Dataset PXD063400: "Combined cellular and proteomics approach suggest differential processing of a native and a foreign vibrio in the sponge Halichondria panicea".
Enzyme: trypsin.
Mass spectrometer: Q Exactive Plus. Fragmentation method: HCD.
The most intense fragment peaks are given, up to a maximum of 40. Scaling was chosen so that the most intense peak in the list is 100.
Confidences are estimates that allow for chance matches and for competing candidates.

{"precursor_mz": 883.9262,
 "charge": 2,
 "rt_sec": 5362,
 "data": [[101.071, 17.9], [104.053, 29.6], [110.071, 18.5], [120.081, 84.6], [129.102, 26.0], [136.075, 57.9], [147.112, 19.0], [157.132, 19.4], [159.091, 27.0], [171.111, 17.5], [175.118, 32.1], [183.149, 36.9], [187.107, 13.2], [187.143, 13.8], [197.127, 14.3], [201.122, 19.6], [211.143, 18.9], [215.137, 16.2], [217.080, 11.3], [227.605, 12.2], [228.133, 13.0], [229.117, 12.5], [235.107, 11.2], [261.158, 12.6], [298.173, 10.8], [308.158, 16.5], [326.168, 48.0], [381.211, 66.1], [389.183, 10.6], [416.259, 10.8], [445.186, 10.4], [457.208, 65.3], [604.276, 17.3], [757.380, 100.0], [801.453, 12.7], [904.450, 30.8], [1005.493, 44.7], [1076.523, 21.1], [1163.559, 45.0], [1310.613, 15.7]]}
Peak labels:
175.118 y1
757.380 y6
904.450 y7
1005.493 y8
1076.523 y9
1163.559 y10
326.168 b3
457.208 b4
604.276 b5
308.158 b3-H2O
298.173 a3
187.143 internal TL-CO
197.127 internal TL-H2O
201.122 internal EV-CO
215.137 internal TL
228.133 internal VQ
229.117 internal EV
235.107 internal FS
101.071 imm Q
104.053 imm M
120.081 imm F
Peptide candidates:
- (-17.03)-QTLMFSATFPEEVQR (0.99)
Modifications: cyclisation to pyroglutamate on the N-terminus
Calculated monoisotopic mass: 1765.8345 Da
Bonds covered: 8 of 14
Measured neutral mass: 1765.838 Da
Order taken from the database: Q1-L3, P10-Q14